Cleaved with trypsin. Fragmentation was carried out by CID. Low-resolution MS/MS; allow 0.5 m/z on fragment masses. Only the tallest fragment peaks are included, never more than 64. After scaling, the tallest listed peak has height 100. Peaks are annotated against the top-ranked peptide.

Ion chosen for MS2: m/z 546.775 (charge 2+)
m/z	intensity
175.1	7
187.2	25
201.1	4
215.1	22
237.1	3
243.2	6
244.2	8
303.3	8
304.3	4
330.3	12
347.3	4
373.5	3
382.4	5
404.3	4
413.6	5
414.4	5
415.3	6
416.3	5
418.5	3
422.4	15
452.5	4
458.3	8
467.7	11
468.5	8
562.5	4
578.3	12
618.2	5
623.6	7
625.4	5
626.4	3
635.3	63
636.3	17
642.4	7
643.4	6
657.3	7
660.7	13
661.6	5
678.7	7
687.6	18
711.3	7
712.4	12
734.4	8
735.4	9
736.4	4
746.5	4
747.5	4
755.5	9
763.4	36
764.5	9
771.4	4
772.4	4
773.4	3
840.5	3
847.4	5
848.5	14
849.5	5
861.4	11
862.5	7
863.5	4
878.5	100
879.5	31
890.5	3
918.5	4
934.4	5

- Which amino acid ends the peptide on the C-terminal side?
  That is arginine (R).

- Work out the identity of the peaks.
  175.1: y1+
303.3: y2+
578.3: y4+
635.3: y5+
763.4: y6+
878.5: y7+
215.1: b2+
330.3: b3+
458.3: b4+
918.5: b8+
746.5: y6-NH3+
861.4: y7-NH3+
625.4: b6-H2O+
772.4: b7-H2O+
187.2: a2+
890.5: a8+
636.3: y5+ M+1
764.5: y6+ M+1
862.5: y7-NH3+ M+1
879.5: y7+ M+1

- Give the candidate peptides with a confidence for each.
  #1 TLDQGQFQR 0.99

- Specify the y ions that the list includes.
  y1, y2, y4, y5, y6 and y7.

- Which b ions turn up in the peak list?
  b2, b3, b4 and b8.